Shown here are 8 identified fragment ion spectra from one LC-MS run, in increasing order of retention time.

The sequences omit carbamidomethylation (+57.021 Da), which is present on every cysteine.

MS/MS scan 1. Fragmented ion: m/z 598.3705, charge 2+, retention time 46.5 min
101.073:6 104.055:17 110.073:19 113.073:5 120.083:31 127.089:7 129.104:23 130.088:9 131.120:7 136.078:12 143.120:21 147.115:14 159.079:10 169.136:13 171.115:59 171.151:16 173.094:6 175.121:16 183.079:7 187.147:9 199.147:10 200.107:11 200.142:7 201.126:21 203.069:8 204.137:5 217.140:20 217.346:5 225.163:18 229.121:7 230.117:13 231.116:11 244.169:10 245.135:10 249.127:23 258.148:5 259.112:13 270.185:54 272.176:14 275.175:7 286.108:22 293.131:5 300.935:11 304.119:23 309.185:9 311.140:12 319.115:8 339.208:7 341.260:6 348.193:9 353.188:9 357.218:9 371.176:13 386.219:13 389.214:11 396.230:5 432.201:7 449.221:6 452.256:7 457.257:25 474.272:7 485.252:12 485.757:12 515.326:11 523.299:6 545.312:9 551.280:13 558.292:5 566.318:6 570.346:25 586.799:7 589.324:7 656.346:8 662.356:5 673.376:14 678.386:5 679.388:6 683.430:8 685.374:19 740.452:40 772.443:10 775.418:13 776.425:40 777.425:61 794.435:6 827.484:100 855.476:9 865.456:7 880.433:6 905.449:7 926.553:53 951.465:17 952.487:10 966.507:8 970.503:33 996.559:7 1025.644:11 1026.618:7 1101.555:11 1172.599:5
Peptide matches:
  VAVVSGLIANPR, 99%
Error: +15.0 ppm
Backbone bonds with an ion: 10 of 11
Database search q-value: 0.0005
Annotated peaks:
mz,ion
175.12,y1
272.18,y2
386.22,y3
457.26,y4
570.35,y5
683.43,y6
740.45,y7
827.48,y8
926.55,y9
171.12,b2
270.19,b3
143.12,a2
258.15,int(SGL)
357.22,int(AVVS)
396.23,int(IANP)

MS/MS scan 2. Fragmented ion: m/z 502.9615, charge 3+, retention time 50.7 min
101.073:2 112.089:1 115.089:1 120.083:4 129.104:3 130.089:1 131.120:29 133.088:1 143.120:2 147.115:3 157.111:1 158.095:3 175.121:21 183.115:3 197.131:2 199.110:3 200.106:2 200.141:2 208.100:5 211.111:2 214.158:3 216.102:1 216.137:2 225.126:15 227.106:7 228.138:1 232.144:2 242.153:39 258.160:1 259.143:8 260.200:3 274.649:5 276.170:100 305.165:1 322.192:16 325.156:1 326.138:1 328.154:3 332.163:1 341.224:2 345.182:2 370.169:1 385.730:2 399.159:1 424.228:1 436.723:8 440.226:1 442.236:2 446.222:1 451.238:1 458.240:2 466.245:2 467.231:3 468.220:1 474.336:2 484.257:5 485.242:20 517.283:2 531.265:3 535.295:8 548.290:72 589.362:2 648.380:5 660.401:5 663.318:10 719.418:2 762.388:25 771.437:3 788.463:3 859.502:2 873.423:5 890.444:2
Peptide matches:
  KSATFLAQADTLLK, 90%
Error: +11.5 ppm
Backbone bonds with an ion: 9 of 13
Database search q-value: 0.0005
Annotated peaks:
mz,ion
147.12,y1
260.20,y2
474.34,y4
589.36,y5
660.40,y6
788.46,y7
859.50,y8
216.14,b2
535.30,b5
648.38,b6
719.42,b7
129.10,y1-H2O
130.09,y1-NH3
322.19,y6-NH3 2+
771.44,y7-NH3
385.73,y7-H2O 2+
199.11,b2-NH3
517.28,b5-H2O
259.14,b5-H2O 2+
101.07,imm(Q)
120.08,imm(F)

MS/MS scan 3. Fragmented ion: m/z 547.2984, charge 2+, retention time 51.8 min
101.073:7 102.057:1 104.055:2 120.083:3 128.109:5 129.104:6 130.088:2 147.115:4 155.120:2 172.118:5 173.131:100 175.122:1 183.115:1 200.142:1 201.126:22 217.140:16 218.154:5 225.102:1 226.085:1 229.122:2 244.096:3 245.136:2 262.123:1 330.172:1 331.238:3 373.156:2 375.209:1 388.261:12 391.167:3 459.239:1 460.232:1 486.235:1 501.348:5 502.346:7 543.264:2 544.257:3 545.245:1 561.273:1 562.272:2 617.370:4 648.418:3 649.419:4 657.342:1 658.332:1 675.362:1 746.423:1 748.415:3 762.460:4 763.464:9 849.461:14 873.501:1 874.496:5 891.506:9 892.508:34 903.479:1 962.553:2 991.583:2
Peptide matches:
  MITMDTIIR, 90%
Error: +13.8 ppm
Backbone bonds with an ion: 6 of 8
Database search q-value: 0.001
Annotated peaks:
mz,ion
175.12,y1
502.35,y4
617.37,y5
748.42,y6
849.46,y7
962.55,y8
245.14,b2
217.14,a2
104.06,imm(M)
Looks chimeric with: TVENFLGLAK, charge 2, m/z 546.32; its peaks: y1 147.12, b2 201.13, y2 218.15, b3 330.17, y3 331.24, y4 388.26, y5 501.35, y6 648.42, y7 762.46, y8 891.51

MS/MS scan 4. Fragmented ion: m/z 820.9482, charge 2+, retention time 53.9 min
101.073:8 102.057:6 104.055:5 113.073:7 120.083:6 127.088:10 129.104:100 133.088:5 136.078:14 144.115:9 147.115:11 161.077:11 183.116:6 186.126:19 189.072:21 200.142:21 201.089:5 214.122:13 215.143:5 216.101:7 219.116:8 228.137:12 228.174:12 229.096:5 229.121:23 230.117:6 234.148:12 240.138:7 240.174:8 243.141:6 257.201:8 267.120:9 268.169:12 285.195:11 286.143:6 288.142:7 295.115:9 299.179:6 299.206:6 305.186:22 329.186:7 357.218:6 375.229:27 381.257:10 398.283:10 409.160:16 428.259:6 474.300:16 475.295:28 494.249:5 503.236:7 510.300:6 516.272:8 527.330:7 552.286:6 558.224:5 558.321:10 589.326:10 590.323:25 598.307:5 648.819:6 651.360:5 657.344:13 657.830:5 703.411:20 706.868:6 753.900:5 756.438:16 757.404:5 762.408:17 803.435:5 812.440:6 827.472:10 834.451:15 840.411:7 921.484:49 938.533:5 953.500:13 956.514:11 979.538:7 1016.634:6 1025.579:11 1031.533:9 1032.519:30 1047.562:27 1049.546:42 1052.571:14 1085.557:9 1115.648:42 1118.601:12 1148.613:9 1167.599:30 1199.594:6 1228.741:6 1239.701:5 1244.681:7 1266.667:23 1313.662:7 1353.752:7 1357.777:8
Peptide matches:
  GMVNTISHLVDVKEV, 99%
Error: +13.1 ppm
Backbone bonds with an ion: 12 of 14
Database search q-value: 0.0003
Annotated peaks:
mz,ion
375.23,y3
474.30,y4
589.33,y5
938.53,y8
1025.58,y9
1239.70,y11
1353.75,y12
189.07,b2
288.14,b3
503.24,b5
840.41,b8
953.50,b9
1052.57,b10
1167.60,b11
1266.67,b12
762.41,b14 2+
229.12,y2-H2O
357.22,y3-H2O
598.31,b6-H2O
753.90,b14-NH3 2+
161.08,a2
812.44,precursor-NH3 2+
329.19,int(NTI)
102.06,imm(E)
104.06,imm(M)
Looks chimeric with: AKVETQVAEENNVQSMIDGLASK, charge 3, m/z 821.09; its peaks: y1 147.12, b2 200.14, y2 234.15, y3 305.19, b4 428.26, y5 475.30, y6 590.32, y7 703.41, b7 756.44, b8 827.47, y8 834.45, y9 921.48, b9 956.51, y10 1049.55, b10 1085.56, y11 1148.61

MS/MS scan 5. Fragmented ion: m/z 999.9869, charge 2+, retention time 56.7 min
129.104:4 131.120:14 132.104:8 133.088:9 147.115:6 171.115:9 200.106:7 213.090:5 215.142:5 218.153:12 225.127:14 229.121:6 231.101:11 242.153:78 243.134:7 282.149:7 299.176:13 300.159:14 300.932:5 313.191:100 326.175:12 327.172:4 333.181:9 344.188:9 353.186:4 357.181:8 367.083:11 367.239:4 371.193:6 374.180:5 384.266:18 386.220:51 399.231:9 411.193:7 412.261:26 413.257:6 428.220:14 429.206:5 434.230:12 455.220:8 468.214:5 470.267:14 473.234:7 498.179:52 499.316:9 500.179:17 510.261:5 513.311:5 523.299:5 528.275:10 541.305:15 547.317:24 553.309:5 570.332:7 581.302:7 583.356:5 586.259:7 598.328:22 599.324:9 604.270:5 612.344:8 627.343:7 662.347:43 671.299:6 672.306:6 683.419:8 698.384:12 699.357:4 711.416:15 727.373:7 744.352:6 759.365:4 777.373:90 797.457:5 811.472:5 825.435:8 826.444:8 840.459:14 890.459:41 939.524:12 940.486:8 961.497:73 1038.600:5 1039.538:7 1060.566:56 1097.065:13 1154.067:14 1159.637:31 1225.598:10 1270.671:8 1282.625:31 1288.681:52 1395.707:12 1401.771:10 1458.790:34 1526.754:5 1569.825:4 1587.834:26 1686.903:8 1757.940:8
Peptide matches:
  ETIEMLGGEVDYYIPNR, 90%
Error: +9.4 ppm
Backbone bonds with an ion: 9 of 16
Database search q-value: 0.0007
Annotated peaks:
mz,ion
386.22,y3
825.44,y6
1039.54,y8
1225.60,y10
1282.63,y11
1395.71,y12
1526.75,y13
231.10,b2
344.19,b3
473.23,b4
604.27,b5
213.09,b2-H2O
326.18,b3-H2O
455.22,b4-H2O
586.26,b5-H2O
699.36,b6-H2O
826.44,y6 iso1

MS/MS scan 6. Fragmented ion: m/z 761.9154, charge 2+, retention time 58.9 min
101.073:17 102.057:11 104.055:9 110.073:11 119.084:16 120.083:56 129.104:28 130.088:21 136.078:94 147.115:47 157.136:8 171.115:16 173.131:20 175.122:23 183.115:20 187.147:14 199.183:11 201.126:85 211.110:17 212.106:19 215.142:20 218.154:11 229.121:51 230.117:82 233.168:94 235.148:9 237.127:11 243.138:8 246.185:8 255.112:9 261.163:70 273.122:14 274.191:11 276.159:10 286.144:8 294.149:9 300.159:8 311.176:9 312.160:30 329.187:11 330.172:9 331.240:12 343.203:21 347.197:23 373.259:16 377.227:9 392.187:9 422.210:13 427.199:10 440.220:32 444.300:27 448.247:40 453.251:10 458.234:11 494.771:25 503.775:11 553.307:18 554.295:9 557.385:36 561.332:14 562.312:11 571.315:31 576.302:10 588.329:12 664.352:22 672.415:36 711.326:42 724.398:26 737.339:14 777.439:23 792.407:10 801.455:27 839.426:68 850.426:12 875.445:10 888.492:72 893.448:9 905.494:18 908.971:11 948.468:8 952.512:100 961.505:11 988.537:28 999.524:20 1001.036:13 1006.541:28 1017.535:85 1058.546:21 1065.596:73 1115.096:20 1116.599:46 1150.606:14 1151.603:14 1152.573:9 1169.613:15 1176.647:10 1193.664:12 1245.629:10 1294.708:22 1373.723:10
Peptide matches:
  EVTQLIDYLTAEK, 99%
Error: +15.5 ppm
Backbone bonds with an ion: 11 of 12
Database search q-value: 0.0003
Annotated peaks:
mz,ion
147.12,y1
276.16,y2
347.20,y3
448.25,y4
561.33,y5
724.40,y6
839.43,y7
952.51,y8
1065.60,y9
1193.66,y10
1294.71,y11
229.12,b2
330.17,b3
458.23,b4
571.32,b5
129.10,y1-H2O
130.09,y1-NH3
329.19,y3-H2O
588.33,y10-H2O 2+
211.11,b2-H2O
312.16,b3-H2O
440.22,b4-H2O
553.31,b5-H2O
554.30,b5-NH3
102.06,a1
201.13,a2
343.20,int(TQL)
392.19,int(IDY)
101.07,imm(Q)
136.08,imm(Y)
Looks chimeric with: IGDIGHAIQTYVESEDLAVVR, charge 3, m/z 762.41; its peaks: b2 171.12, y1 175.12, y2 274.19, b3 286.14, y3 373.26, y4 444.30, y5 557.39, b7 664.35, y6 672.42, b8 777.44, y7 801.46, y8 888.49, b9 905.49, b10 1006.54, y9 1017.54, y10 1116.60, b11 1169.61

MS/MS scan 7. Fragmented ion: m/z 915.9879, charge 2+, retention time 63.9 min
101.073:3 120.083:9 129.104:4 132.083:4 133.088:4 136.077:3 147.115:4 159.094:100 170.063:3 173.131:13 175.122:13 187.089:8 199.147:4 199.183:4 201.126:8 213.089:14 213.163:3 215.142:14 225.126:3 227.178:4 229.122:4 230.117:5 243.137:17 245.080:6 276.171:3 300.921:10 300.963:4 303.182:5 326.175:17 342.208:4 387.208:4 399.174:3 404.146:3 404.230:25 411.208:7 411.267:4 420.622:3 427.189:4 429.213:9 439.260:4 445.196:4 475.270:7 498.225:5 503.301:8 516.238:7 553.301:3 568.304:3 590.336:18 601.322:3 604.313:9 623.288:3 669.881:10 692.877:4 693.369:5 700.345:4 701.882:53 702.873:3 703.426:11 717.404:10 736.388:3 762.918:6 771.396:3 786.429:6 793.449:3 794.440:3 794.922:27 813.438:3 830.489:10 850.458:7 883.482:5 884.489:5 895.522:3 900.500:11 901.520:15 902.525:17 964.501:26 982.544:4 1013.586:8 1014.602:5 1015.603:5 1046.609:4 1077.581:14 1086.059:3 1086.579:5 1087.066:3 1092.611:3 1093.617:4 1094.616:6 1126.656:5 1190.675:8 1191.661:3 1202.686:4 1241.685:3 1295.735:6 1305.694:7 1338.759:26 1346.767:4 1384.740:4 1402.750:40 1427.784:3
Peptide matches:
  ELWPDLLNM[Oxidation]LSVTQR, 99%
Error: +14.6 ppm
Backbone bonds with an ion: 13 of 14
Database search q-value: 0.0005
Annotated peaks:
mz,ion
175.12,y1
303.18,y2
404.23,y3
503.30,y4
590.34,y5
703.43,y6
850.46,y7
964.50,y8
1077.58,y9
1190.68,y10
1305.69,y11
1402.75,y12
701.88,y12 2+
794.92,y13 2+
243.14,b2
429.21,b3
387.21,y3-NH3
900.50,y8-CH4SO
1013.59,y9-CH4SO
1338.76,y12-CH4SO
1384.74,y12-H2O
669.88,y12-CH4SO 2+
692.88,y12-H2O 2+
693.37,y12-NH3 2+
762.92,y13-CH4SO 2+
225.13,b2-H2O
411.21,b3-H2O
623.29,b5-H2O
215.14,a2
173.13,int(LS-CO)
199.18,int(LL-CO)
201.13,int(LS)
213.09,int(PD)
227.18,int(LL)
229.12,int(DL)
230.12,int(TQ)
326.18,int(PDL)
342.21,int(DLL)
399.17,int(WPD)
439.26,int(PDLL)
700.35,int(PDLLNM[Oxidation])
101.07,imm(Q)
159.09,imm(W)

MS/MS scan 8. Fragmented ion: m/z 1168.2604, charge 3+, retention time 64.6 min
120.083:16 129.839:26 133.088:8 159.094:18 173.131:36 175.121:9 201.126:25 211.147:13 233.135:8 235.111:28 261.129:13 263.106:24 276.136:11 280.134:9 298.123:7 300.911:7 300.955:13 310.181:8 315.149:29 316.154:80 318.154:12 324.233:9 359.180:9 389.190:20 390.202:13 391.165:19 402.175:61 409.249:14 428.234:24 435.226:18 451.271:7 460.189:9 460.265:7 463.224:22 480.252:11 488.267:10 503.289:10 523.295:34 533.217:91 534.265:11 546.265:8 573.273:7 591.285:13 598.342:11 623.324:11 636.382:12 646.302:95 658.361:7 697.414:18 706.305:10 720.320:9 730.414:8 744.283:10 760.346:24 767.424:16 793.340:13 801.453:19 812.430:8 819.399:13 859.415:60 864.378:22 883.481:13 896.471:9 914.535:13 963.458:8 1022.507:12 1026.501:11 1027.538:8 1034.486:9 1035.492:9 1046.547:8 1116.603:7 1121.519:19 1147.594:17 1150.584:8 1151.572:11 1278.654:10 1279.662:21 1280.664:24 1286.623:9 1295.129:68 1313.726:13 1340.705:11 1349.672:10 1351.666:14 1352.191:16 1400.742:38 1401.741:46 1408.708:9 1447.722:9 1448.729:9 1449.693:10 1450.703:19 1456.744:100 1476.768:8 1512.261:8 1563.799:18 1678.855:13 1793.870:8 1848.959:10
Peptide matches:
  SIDFQPLLPYVADHQSQSSEITYADVFYIR, 99%
Error: +14.3 ppm
Backbone bonds with an ion: 17 of 29
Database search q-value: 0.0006
Annotated peaks:
mz,ion
175.12,y1
451.27,y3
598.34,y4
697.41,y5
812.43,y6
883.48,y7
1046.55,y8
1147.59,y9
1476.77,y12
1563.80,y13
1022.51,y17 2+
1295.13,y22 2+
1351.67,y23 2+
1456.74,y25 2+
201.13,b2
316.15,b3
463.22,b4
591.29,b5
1286.62,y22-NH3 2+
1447.72,y25-H2O 2+
1512.26,y26-NH3 2+
573.27,b5-H2O
173.13,a2
435.23,a4
324.23,int(PLL)
391.17,int(DFQ)
523.30,int(VFYI)
546.27,int(PYVAD)
120.08,imm(F)

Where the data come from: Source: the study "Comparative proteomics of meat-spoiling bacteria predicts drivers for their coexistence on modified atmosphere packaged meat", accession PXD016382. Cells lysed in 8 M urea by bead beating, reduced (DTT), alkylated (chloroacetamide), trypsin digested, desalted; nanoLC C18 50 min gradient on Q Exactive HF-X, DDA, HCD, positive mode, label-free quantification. Recorded for this sample: material: bacterial cells; medium: meat simulation medium; time: exponential growth phase. The proteins underwent trypsin digestion. Data were collected with HCD fragmentation on Q Exactive HF-X.